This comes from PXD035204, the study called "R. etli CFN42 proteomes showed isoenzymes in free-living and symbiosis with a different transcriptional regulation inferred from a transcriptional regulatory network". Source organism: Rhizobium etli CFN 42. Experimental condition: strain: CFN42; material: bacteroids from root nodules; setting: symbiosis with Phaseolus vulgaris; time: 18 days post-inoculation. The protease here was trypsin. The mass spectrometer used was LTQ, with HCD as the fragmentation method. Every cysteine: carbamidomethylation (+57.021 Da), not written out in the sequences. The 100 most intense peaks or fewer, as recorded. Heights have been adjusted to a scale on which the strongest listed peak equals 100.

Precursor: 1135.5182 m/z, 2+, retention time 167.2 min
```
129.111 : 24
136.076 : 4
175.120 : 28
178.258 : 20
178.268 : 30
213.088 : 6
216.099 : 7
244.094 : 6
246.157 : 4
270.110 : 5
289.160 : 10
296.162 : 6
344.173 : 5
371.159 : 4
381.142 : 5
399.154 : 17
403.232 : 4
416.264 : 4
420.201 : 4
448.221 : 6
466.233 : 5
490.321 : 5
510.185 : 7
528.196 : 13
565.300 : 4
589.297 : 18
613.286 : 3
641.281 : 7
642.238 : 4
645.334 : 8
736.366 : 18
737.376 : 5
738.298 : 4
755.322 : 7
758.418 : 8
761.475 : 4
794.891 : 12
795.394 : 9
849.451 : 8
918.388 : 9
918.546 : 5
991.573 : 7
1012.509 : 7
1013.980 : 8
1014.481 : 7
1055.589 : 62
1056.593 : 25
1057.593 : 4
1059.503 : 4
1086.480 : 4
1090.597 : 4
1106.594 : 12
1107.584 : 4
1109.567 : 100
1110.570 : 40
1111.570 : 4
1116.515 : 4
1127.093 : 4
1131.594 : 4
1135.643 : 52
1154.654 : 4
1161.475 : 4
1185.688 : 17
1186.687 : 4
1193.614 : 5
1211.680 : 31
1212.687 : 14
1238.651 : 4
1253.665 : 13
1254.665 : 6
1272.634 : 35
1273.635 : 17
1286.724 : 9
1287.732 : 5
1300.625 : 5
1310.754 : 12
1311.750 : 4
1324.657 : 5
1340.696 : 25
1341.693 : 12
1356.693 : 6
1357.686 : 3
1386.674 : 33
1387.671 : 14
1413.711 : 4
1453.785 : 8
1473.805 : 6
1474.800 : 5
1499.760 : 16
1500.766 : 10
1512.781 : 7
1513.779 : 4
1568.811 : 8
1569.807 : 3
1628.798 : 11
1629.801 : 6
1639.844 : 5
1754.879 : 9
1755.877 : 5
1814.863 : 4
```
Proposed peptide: NEPDGEELNYPYLFGEIDR
P(correct): 99%
Modified residues: none
Theoretical neutral mass: 2269.0175 Da
Error: +1.9 ppm
Intensity explained: 41%
Bond coverage: 13 of 18
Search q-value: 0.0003
Neutral mass: 2269.022 Da
Fragment annotation: 136.076 immonium Y, 175.120 y_1, 216.099 a_2, 244.094 b_2, 270.110 internal-PDG, 399.154 internal-EPDG, 403.232 y_3, 528.196 internal-PDGEE, 589.297 y_5, 641.281 internal-PDGEEL, 642.238 b_6, 736.366 y_6, 737.376 y_6 13C, 849.451 y_7, 1012.509 y_8, 1013.980 y_17^2, 1014.481 y_17^2 13C, 1109.567 y_9, 1110.570 y_9 13C, 1111.570 y_9 13C2, 1161.475 b_10, 1272.634 y_10, 1273.635 y_10 13C, 1386.674 y_11, 1387.671 y_11 13C, 1499.760 y_12, 1500.766 y_12 13C, 1628.798 y_13, 1629.801 y_13 13C, 1814.863 y_15